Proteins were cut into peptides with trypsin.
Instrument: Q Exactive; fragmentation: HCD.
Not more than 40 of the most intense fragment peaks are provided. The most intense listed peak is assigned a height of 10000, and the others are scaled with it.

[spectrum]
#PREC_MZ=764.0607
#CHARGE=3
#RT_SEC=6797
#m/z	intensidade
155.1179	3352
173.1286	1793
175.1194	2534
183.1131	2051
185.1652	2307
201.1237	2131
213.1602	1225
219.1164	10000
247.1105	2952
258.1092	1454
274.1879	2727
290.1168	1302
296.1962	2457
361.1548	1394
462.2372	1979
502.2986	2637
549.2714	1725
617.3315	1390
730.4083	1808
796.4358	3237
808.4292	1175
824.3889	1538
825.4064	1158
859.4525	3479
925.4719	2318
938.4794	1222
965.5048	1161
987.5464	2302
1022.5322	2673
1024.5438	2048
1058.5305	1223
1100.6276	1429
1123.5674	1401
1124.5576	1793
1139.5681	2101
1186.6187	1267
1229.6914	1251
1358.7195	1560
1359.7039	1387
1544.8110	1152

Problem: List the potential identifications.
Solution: M(ox)VNSNLASVEELKEIDVEVR (prob. 99%)

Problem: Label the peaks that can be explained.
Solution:
y1+ 175.1194
b2-CH4SO+ 183.1131
a2+ 219.1164
b2+ 247.1105
y2+ 274.1879
b3+ 361.1548
y4+ 502.2986
y5+ 617.3315
y6+ 730.4083
y14++ 808.4292
y7+ 859.4525
y17++ 965.5048
y8+ 987.5464
y18++ 1022.5322
b19++ 1058.5305
y9+ 1100.6276
y10+ 1229.6914
y11+ 1358.7195
y13+ 1544.8110

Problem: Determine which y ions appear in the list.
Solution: y1, y2, y4, y5, y6, y7, y8, y9, y10, y11, y13, y14, y17 and y18.

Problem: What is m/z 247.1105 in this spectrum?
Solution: mz=247.1105; ion=b2+; description=the first 2 residues (MV), charge 1+